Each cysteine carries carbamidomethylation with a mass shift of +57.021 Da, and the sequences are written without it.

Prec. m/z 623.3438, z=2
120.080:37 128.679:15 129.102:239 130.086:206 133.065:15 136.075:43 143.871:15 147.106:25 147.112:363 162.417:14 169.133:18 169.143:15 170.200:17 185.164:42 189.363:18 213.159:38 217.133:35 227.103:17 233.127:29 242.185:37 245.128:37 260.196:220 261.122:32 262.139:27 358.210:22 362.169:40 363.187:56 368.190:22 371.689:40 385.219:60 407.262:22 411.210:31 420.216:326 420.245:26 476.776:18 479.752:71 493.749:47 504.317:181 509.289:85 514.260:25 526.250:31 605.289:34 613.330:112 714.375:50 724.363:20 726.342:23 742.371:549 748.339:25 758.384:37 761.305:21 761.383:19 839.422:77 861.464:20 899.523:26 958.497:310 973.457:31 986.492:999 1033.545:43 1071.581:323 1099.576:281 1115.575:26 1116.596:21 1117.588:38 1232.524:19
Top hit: LDRVEEPFIK
Match confidence: 0.99
PTMs: none
Molecular formula: C57H92N14O17
Theoretical neutral mass: 1244.6765 Da
Precursor error: -2.8 ppm
Explained intensity: 84%
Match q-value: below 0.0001
Protein: Elongation factor 4 (lepA, A5FLU8)
Position in protein: 397-406
Protein's organism: Flavobacterium johnsoniae
Measured neutral mass: 1244.673 Da
Stretches of unproven order: L1-D2, V4-E5
Fragment matches:
120.080 37 imm. F
128.679 15 none
129.102 239 y1-H2O
130.086 206 y1-NH3
133.065 15 none
136.075 43 none
143.871 15 none
147.106 25 none
147.112 363 y1
162.417 14 none
169.133 18 none
169.143 15 none
170.200 17 none
185.164 42 none
189.363 18 none
213.159 38 none
217.133 35 PF-CO internal
227.103 17 EP internal
233.127 29 none
242.185 37 y2-H2O
245.128 37 PF internal
260.196 220 y2
261.122 32 none
262.139 27 none
358.210 22 PFI internal
362.169 40 none
363.187 56 none
368.190 22 b3-NH3
371.689 40 b6^2+
385.219 60 b3
407.262 22 y3
411.210 31 b7-H2O^2+
420.216 326 b7^2+
420.245 26 none
476.776 18 none
479.752 71 none
493.749 47 b8^2+
504.317 181 y4
509.289 85 y8^2+
514.260 25 RVEE internal
526.250 31 none
605.289 34 none
613.330 112 b5
714.375 50 a6
724.363 20 b6-H2O
726.342 23 none
742.371 549 b6
748.339 25 none
758.384 37 none
761.305 21 none
761.383 19 none
839.422 77 b7
861.464 20 y7
899.523 26 none
958.497 310 a8
973.457 31 none
986.492 999 b8
1033.545 43 none
1071.581 323 a9
1099.576 281 b9
1115.575 26 y9-NH3
1116.596 21 none
1117.588 38 none
1232.524 19 none

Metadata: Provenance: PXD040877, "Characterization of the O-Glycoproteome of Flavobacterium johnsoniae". Material from Flavobacterium johnsoniae UW101 was analysed. Peptides were produced with trypsin as the protease. Note that the instrument was Orbitrap Fusion Lumos.